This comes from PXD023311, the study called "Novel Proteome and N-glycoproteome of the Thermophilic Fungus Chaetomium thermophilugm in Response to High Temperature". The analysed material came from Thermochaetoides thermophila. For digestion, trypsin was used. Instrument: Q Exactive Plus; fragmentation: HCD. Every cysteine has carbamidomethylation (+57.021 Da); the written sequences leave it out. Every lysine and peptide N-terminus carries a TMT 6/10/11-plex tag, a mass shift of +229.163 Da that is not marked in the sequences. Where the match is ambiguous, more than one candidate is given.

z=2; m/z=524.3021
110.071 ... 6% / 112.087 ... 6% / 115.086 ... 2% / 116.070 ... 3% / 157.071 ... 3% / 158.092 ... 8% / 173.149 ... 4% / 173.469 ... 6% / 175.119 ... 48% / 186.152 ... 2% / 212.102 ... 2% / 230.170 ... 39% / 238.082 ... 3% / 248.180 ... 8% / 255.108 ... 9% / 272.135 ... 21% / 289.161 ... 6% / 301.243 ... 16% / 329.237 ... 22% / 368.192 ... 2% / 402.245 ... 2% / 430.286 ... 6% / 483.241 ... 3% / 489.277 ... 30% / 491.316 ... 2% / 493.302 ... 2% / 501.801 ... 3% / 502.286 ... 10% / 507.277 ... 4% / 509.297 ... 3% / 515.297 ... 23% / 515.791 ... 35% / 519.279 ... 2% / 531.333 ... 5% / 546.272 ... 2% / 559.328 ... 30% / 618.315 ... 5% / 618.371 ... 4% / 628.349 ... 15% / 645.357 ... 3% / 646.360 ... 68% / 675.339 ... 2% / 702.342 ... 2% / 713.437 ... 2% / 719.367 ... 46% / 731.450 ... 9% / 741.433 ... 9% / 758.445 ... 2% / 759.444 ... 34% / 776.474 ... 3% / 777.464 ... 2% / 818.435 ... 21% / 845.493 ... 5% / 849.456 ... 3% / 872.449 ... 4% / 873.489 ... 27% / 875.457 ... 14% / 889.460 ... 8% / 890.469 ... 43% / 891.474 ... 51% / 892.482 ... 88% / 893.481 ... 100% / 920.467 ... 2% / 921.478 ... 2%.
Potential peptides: {"VTESINR": "secure"}
Mods: only the fixed ones
Chemical formula: C41[13C]4H79N12[15N]O15
Theoretical neutral mass: 1046.5923 Da
Precursor mass error: -2.5 ppm
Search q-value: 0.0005
Protein: Probable endonuclease LCL3 (CTHT_0013430, G0S1F7)
Organism: Chaetomium thermophilum
Assigned peaks: 112.087 immonium R-NH3; 158.092 y1-NH3+; 175.119 y1+; 230.170 tag ion; 272.135 y2-NH3+; 289.161 y2+; 301.243 a1+; 329.237 b1+; 402.245 y3+; 430.286 b2+; 489.277 y4+; 515.297 prec-H2O++; 515.791 prec-NH3++; 531.333 a3+; 559.328 b3+; 618.315 y5+; 628.349 b4-H2O+; 646.360 b4+; 702.342 y6-NH3+; 719.367 y6+; 731.450 a5+; 741.433 b5-H2O+; 759.444 b5+; 845.493 a6+; 873.489 b6+